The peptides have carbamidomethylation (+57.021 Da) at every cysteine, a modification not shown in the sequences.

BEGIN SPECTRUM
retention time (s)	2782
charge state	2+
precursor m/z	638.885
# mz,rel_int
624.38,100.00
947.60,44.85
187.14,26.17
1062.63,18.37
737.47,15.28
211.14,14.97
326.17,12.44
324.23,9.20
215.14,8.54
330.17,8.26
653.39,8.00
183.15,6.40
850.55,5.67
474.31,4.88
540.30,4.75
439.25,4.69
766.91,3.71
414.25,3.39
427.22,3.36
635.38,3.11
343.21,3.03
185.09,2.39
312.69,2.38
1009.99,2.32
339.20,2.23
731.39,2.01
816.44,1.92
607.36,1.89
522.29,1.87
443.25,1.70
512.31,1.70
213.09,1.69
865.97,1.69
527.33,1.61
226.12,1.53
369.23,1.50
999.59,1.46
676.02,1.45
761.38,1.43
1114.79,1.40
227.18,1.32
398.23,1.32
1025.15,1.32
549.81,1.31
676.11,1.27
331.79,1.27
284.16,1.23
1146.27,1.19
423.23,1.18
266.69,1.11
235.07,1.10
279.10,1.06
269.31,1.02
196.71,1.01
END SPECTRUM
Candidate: TLDPLLPLAPAR - 0.99
Modified residues: none
Chemical formula: C59H101N15O16
Explained intensity: 89%
Cleavages seen: 8 of 11
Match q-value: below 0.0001
Protein: Hypercellular protein hypA-like protein (CTHT_0028180, G0S7H7)
Protein positions: 2-13
Precursor neutral mass: 1275.755 Da
Order taken from the database: T1-L2, P10-R12
Assigned peaks: y6 = 624.38; y9 = 947.60; a2 = 187.14; y10 = 1062.63; y7 = 737.47; internal PL = 211.14; internal LDP = 326.17; internal PLL = 324.23; b2 = 215.14; b3 = 330.17; b6 = 653.39; internal PL-CO = 183.15; y8 = 850.55; y9^2 = 474.31; b5 = 540.30; internal LDPL = 439.25; y4 = 414.25; b4 = 427.22; b6-H2O = 635.38; y3 = 343.21; internal DP-CO = 185.09; y6^2 = 312.69; y6-NH3 = 607.36; b5-H2O = 522.29; a5 = 512.31; internal DP = 213.09; y5 = 527.33; y7^2 = 369.23; internal LL = 227.18

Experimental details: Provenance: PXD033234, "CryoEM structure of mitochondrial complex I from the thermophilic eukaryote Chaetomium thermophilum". Taxonomy: Thermochaetoides thermophila. Sample details: material: purified mitochondrial complex I. Proteolysis: trypsin. The spectra come from Orbitrap Fusion Lumos, and fragmentation was by HCD.